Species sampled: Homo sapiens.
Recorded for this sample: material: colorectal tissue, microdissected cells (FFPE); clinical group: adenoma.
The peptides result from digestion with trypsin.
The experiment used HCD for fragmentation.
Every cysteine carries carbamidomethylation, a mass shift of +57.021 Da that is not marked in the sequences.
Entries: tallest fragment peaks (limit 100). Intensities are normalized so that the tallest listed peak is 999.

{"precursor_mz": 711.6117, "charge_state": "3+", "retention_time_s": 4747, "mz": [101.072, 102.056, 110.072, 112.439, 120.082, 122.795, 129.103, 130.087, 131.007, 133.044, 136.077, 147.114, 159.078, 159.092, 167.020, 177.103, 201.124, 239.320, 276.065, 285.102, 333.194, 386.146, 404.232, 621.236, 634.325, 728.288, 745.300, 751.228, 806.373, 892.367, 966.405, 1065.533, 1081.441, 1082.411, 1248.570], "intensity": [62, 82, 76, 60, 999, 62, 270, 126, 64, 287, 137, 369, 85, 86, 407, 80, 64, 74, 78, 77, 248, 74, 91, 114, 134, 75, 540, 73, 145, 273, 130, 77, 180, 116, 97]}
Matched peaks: 147.114 is y1 +K; 333.194 is y2 +W; 404.232 is y3 +A; 634.325 is y5 +TE; 806.373 is y7 +GD; 966.405 is y8 +C; 1081.441 is y9 +D; 621.236 is y10^2 +C; 285.102 is b2 +M[Oxidation]H; 745.300 is b8; 892.367 is b9 +F; 129.103 is y1-H2O; 130.087 is y1-NH3; 159.078 is TG internal; 276.065 is CD internal; 102.056 is immonium E; 110.072 is immonium H; 120.082 is immonium F; 133.044 is immonium C(cam); 159.092 is immonium W
Best match: M[Oxidation]HTSTGGGFCDCGDTEAWK (confidence 99%)
Calculated monoisotopic mass: 2131.8034 Da; Explained intensity: 74%; Bonds covered: 10 of 18; Source protein: E3 ubiquitin-protein ligase UBR1 (UBR1, Q8IWV7); Residues: 140-158; Neutral mass: 2131.813 Da; Stretches of unproven order: M1-H2, T3-G8, G13-D14, T15-E16